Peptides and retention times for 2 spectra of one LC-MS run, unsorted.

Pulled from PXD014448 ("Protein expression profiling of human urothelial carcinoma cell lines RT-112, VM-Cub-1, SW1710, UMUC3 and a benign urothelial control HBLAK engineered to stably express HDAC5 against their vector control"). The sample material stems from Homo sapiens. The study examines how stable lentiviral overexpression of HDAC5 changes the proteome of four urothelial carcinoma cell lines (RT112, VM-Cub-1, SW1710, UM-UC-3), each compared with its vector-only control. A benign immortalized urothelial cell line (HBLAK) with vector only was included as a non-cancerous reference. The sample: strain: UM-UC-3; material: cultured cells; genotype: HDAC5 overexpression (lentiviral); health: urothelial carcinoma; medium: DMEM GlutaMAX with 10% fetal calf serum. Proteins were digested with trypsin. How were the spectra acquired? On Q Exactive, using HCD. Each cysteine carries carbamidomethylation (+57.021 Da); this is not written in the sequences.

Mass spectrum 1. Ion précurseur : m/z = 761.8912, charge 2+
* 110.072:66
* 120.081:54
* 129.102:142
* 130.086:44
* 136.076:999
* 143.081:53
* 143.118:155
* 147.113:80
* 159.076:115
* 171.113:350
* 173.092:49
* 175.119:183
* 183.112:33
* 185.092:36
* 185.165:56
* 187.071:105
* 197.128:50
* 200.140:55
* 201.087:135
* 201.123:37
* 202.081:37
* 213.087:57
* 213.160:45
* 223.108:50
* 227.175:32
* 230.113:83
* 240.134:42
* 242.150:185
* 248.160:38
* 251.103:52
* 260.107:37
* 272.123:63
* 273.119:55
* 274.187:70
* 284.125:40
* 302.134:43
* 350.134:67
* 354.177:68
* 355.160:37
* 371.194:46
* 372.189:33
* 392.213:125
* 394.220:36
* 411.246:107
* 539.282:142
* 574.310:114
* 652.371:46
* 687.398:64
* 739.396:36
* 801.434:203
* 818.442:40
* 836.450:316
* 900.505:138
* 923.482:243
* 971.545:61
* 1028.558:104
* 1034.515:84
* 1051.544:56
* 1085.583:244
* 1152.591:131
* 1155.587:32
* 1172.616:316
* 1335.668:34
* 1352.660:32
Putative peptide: VAAETQSPSLFGSTK
Confidence: 99%
Explained peaks: 171.113 [b2]; 836.450 [y8]; 923.482 [y9]; 242.150 [b3]; 143.118 [a2]; 539.282 [y5]; 129.102 [y1-H2O]; 1152.591 [y11]; 392.213 [y4]; 1034.515 [y10-NH3]; 147.113 [y1]; 272.123 [int. AAE]; 1051.544 [y10]; 120.081 [imm F]; 371.194 [b4]; 652.371 [y6]; 130.086 [y1-NH3]; 302.134 [int. AET]; 284.125 [int. AET-H2O]; 818.442 [y8-H2O]; 248.160 [y2]; 739.396 [y7]; 1352.660 [y13]
Probably mixed in: DAYSGGAVNLYHVR (2+, m/z 761.38): 175.119 [y1]; 187.071 [b2]; 274.187 [y2]; 350.134 [b3]; 411.246 [y3]; 574.310 [y4]; 687.398 [y5]; 801.434 [y6]; 900.505 [y7]; 971.545 [y8]; 1028.558 [y9]; 1085.583 [y10]; 1172.616 [y11]
Recorded at 32.5 min

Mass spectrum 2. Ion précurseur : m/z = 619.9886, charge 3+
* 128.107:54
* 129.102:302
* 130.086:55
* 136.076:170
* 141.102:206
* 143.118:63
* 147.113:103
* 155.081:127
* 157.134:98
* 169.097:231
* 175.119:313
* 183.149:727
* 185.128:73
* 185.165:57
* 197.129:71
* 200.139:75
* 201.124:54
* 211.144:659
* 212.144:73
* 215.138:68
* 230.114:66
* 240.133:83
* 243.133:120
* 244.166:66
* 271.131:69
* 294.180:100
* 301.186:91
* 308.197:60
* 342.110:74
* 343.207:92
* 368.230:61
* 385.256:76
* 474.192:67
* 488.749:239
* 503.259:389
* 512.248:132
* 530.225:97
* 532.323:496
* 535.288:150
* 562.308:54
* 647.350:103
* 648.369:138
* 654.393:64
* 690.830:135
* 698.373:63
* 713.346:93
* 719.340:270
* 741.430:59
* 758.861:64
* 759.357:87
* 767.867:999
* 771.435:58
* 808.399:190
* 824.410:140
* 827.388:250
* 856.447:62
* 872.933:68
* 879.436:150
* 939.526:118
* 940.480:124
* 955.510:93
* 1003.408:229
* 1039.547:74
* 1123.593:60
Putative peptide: LPLPGPYDSRDDFPLR
Confidence: 99%
Explained peaks: 767.867 [y13²⁺]; 183.149 [a2]; 211.144 [b2]; 532.323 [y4]; 503.259 [y8²⁺]; 175.119 [y1]; 719.340 [y12²⁺]; 136.076 [imm Y]; 824.410 [y14²⁺]; 690.830 [y11²⁺]; 512.248 [y13³⁺]; 155.081 [int. PG]; 940.480 [b9]; 647.350 [y5]; 530.225 [int. PGPYD]; 759.357 [y13-NH3²⁺]; 385.256 [y3]; 872.933 [y15²⁺]; 474.192 [int. DSRD]; 758.861 [y13-H2O²⁺]; 368.230 [y3-NH3]; 308.197 [int. PLP]
Recorded at 77.9 min